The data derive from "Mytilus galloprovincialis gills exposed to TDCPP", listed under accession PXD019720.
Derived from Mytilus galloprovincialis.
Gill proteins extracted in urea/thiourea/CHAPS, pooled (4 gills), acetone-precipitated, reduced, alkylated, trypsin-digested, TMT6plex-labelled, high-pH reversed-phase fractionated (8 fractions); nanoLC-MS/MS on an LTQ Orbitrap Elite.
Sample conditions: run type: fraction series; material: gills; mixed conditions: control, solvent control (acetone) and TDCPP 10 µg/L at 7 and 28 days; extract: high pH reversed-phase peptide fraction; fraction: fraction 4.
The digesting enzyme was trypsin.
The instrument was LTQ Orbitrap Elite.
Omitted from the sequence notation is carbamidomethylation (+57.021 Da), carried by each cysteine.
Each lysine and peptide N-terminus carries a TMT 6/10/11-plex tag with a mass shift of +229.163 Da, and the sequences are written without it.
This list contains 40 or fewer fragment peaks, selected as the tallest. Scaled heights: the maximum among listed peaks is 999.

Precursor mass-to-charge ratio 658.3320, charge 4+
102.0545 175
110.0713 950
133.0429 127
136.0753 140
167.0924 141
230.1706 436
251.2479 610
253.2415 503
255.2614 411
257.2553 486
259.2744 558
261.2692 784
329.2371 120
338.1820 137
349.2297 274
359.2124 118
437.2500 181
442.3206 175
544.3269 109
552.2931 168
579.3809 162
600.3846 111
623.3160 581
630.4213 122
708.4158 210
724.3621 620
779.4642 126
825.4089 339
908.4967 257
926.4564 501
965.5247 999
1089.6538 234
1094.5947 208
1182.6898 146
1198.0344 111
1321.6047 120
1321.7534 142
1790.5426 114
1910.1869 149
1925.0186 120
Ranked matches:
1) VLHEAEGHIVTCETTTGEVYR: 99%
Modifications: only the fixed ones
Bonds covered: 12 of 20
Order not shown by the fragments: E4-A5, H8-E13, G17-E18, Y20-R21
Assignments:
| m/z | ion |
|---|---|
| 102.0545 | imm. E |
| 110.0713 | imm. H |
| 133.0429 | imm. C(cam) |
| 136.0753 | imm. Y |
| 230.1706 | intact tag |
| 329.2371 | b1 |
| 338.1820 | y2 |
| 437.2500 | y3 |
| 442.3206 | b2 |
| 579.3809 | b3 |
| 623.3160 | y5 |
| 724.3621 | y6 |
| 779.4642 | b5 |
| 825.4089 | y7 |
| 908.4967 | b6 |
| 926.4564 | y8 |
| 965.5247 | b7 |